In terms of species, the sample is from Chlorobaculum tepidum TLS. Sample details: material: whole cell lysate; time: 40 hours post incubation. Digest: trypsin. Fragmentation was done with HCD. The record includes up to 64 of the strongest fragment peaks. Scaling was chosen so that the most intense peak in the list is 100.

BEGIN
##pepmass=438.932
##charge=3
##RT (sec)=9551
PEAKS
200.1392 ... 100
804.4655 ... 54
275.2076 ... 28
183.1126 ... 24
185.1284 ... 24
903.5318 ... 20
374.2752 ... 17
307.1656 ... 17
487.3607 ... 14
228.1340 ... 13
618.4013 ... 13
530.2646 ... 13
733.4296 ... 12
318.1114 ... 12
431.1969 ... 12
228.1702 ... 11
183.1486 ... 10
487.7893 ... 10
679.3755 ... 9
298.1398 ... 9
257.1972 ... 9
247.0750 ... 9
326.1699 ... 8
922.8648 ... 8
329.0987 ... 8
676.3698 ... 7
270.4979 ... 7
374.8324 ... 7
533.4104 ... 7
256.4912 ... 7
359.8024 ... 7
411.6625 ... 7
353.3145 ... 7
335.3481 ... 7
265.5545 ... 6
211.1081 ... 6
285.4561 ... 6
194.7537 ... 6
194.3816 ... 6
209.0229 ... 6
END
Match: NLLAVADMLVKK (firm, 99%)
Protein match: Pyruvate flavodoxin/ferrodoxin oxidoreductase (nifJ, Q8KC02)
Neutral mass: 1313.774 Da
Order not shown by the fragments: N1-L2
Peak labels: int. LA 185.1284; a2 200.1392; b2-NH3 211.1081; b2 228.1340; int. VK 228.1702; int. DM 247.0750; y2-H2O 257.1972; y2 275.2076; int. ADM 318.1114; y3 374.2752; int. ADML 431.1969; y4 487.3607; y9^2 487.7893; y5 618.4013; b7-H2O 679.3755; y6 733.4296; y7 804.4655; y8 903.5318